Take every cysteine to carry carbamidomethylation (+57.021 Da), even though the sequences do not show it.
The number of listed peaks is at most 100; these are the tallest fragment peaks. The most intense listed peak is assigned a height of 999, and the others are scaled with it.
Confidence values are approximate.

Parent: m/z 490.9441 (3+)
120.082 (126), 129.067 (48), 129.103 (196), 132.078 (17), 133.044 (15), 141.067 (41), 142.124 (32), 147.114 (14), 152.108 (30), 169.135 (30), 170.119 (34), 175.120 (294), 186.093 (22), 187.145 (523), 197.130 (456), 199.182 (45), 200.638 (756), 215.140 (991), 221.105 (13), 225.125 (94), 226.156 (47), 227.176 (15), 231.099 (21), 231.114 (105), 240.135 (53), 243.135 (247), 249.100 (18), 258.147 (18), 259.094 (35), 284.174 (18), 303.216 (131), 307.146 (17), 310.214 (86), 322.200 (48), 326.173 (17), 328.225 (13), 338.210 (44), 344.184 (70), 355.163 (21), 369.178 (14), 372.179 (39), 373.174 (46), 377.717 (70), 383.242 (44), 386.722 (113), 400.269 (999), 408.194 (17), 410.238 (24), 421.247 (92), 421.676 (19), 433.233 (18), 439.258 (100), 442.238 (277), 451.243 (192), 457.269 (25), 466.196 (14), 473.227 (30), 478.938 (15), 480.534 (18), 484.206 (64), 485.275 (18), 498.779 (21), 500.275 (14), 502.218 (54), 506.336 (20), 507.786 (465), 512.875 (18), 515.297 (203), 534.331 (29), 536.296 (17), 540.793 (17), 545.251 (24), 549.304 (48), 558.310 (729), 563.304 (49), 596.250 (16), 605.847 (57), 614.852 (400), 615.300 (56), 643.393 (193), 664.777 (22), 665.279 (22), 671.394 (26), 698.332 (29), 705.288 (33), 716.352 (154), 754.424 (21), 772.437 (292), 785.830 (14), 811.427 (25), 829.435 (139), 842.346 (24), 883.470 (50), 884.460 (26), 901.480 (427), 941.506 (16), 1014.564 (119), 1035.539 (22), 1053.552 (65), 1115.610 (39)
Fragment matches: 175.120 is y1, 303.216 is y2, 400.269 is y3, 200.638 is y3²⁺, 515.297 is y4, 643.393 is y5, 322.200 is y5²⁺, 772.437 is y6, 386.722 is y6²⁺, 901.480 is y7, 451.243 is y7²⁺, 1014.564 is y8, 507.786 is y8²⁺, 1115.610 is y9, 558.310 is y9²⁺, 614.852 is y10²⁺, 410.238 is y10³⁺, 671.394 is y11²⁺, 243.135 is b2, 457.269 is b4, 383.242 is y3-NH3, 754.424 is y6-H2O, 377.717 is y6-H2O²⁺, 883.470 is y7-H2O, 884.460 is y7-NH3, 442.238 is y7-H2O²⁺, 498.779 is y8-H2O²⁺, 549.304 is y9-H2O²⁺, 605.847 is y10-H2O²⁺, 225.125 is b2-H2O, 338.210 is b3-H2O, 439.258 is b4-H2O, 1053.552 is b9-H2O, 215.140 is a2, 328.225 is a3, 485.275 is prec-NH3³⁺, 199.182 is internal LL-CO, 226.156 is internal PK, 227.176 is internal LL, 231.099 is internal EE-CO, 240.135 is internal EK-H2O, 258.147 is internal EK, 259.094 is internal EE, 326.173 is internal TLE-H2O, 344.184 is internal TLE, 355.163 is internal EKD-H2O, 372.179 is internal LEE, 373.174 is internal EKD, 473.227 is internal TLEE, 500.275 is internal LEEK, 502.218 is internal EEKD
Proposed sequence: ELLTLEEKDPKR, probability 0.99
PTMs: none; Elemental formula: C64H111N17O22; Calculated mass: 1469.8090 Da; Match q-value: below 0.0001; Protein: Small ribosomal subunit protein uS4 (LOC113502023, A0A7E5WFJ6); Protein's organism: Trichoplusia ni; Order taken from the database: none

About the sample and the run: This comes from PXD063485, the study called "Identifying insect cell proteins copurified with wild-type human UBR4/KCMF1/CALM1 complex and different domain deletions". Sample source (organism): Trichoplusia ni. The sample: strain: High Five cells; material: purified recombinant human UBR4/KCMF1/CALM1 complex with copurified insect proteins; extract: HisTrap affinity and size-exclusion purification. The peptides come from proteins digested with trypsin. Tandem mass spectra were obtained on Orbitrap Exploris 480 by means of HCD fragmentation.